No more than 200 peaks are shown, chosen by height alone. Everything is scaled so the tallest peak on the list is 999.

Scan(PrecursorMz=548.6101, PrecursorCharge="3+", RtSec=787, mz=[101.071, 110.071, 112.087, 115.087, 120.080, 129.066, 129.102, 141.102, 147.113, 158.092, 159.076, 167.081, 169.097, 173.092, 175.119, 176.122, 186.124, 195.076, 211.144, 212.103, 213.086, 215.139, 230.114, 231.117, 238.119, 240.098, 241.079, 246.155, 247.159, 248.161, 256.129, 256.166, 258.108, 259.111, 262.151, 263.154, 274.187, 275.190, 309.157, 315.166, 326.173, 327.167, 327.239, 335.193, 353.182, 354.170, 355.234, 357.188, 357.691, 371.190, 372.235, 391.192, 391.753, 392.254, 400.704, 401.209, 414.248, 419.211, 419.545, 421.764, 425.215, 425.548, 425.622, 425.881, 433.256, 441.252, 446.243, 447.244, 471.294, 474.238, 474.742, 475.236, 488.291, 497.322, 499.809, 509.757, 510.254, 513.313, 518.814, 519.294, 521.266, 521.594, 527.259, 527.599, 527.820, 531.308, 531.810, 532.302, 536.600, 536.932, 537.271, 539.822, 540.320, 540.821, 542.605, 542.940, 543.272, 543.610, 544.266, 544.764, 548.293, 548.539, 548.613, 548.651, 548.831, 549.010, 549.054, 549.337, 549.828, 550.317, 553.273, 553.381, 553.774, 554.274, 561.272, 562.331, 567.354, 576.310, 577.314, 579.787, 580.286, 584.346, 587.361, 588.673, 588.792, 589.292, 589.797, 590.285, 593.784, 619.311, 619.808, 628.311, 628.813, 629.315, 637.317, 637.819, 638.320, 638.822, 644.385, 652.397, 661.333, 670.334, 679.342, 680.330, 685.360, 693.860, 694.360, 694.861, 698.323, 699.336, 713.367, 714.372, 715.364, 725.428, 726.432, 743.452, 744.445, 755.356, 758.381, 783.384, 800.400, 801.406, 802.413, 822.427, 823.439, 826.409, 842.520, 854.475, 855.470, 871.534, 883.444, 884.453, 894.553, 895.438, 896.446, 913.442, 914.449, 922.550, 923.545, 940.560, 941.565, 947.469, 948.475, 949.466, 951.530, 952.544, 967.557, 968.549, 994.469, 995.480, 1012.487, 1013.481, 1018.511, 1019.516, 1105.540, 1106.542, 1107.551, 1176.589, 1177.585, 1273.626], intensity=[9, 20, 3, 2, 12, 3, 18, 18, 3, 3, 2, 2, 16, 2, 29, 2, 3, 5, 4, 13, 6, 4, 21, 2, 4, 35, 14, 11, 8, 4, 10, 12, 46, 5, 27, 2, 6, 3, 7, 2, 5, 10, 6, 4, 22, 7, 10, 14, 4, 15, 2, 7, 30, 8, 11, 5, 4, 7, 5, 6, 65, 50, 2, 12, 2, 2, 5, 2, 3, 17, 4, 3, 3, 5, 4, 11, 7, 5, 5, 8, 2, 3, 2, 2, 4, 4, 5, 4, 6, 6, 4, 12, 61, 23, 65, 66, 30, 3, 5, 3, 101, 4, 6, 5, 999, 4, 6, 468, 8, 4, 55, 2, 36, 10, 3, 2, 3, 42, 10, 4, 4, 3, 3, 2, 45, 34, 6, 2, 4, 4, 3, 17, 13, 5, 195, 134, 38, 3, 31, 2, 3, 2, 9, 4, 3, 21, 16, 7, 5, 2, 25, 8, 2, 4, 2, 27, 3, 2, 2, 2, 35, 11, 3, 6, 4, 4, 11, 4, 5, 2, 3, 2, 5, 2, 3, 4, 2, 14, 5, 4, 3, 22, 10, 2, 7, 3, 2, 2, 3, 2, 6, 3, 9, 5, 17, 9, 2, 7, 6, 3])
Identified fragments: 101.071 a(1); 110.071 immonium H; 112.087 immonium R-NH3; 120.080 immonium F; 141.102 int. PA-CO; 158.092 y(1)-NH3; 159.076 int. AS; 169.097 int. PA; 175.119 y(1); 176.122 y(1) 13C; 186.124 int. GK; 211.144 int. IP; 230.114 a(2); 231.117 a(2) 13C; 238.119 int. PAS-H2O; 240.098 b(2)-H2O; 241.079 b(2)-NH3; 256.129 int. PAS; 258.108 b(2); 259.111 b(2) 13C; 262.151 y(2); 263.154 y(2) 13C; 315.166 int. GKE; 327.167 int. PASA; 353.182 b(3)-H2O; 354.170 b(3)-NH3; 357.188 y(6)²⁺; 357.691 y(6)²⁺ 13C; 371.190 b(3); 391.192 y(3); 400.704 y(7)²⁺; 401.209 y(7)²⁺ 13C; 425.215 y(12)³⁺; 425.548 y(12)³⁺ 13C; 425.881 y(12)³⁺ 13C2; 474.238 y(8)²⁺; 474.742 y(8)²⁺ 13C; 509.757 y(9)²⁺; 510.254 y(9)²⁺ 13C; 521.266 b(5)-H2O; 542.605 parent-H2O³⁺; 542.940 parent-H2O³⁺ 13C; 543.272 parent-H2O³⁺ 13C2; 543.610 parent-H2O³⁺ 13C3; 544.266 y(10)-H2O²⁺; 544.764 y(10)-H2O²⁺ 13C; 548.613 parent³⁺; 553.273 y(10)²⁺; 553.774 y(10)²⁺ 13C; 554.274 y(10)²⁺ 13C2; 576.310 y(5); 577.314 y(5) 13C; 579.787 y(11)-H2O²⁺; 580.286 y(11)-H2O²⁺ 13C; 588.792 y(11)²⁺; 589.292 y(11)²⁺ 13C; 589.797 y(11)²⁺ 13C2; 628.311 y(12)-H2O²⁺; 628.813 y(12)-H2O²⁺ 13C; 629.315 y(12)-H2O²⁺ 13C2; 637.317 y(12)²⁺; 637.819 y(12)²⁺ 13C; 638.320 y(12)²⁺ 13C2; 638.822 y(12)²⁺ 13C3; 679.342 b(7)-H2O; 680.330 b(7)-NH3; 693.860 y(13)²⁺; 694.360 y(13)²⁺ 13C; 694.861 y(13)²⁺ 13C2; 713.367 y(6); 714.372 y(6) 13C; 758.381 y(14)²⁺; 800.400 y(7); 801.406 y(7) 13C; 802.413 y(7) 13C2; 826.409 b(8)-H2O; 913.442 b(9)-H2O; 914.449 b(9)-H2O 13C; 947.469 y(8); 948.475 y(8) 13C; 1018.511 y(9); 1019.516 y(9) 13C; 1105.540 y(10); 1106.542 y(10) 13C; 1107.551 y(10) 13C2; 1273.626 y(12)
First choice: QEIPASAFSHGKESR (99%)
Precursor error: +1.3 ppm; Explained intensity: 42%; Bond coverage: 13 of 14; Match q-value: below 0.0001; From protein: Sulfatase (Amuc_0451, B2UNH7); Residues: 705-719; Organism: Akkermansia muciniphila; Stretches of unproven order: G11-K12
Likely co-fragmented peptide: VGVVVGVANKR (2+), giving 256.166 b(3); 355.234 b(4); 488.291 y(4); 587.361 y(5); 644.385 y(6); 743.452 y(7); 842.520 y(8)

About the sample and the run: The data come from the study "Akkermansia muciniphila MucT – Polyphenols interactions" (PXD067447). The sample was obtained from Akkermansia muciniphila ATCC BAA-835. Sample details: strain: MucT (ATCC BAA-835); material: cells; medium: basal medium; treatment: vehicle control; time: 12 h. enzyme=trypsin. Acquired on Orbitrap Exploris 480 with HCD.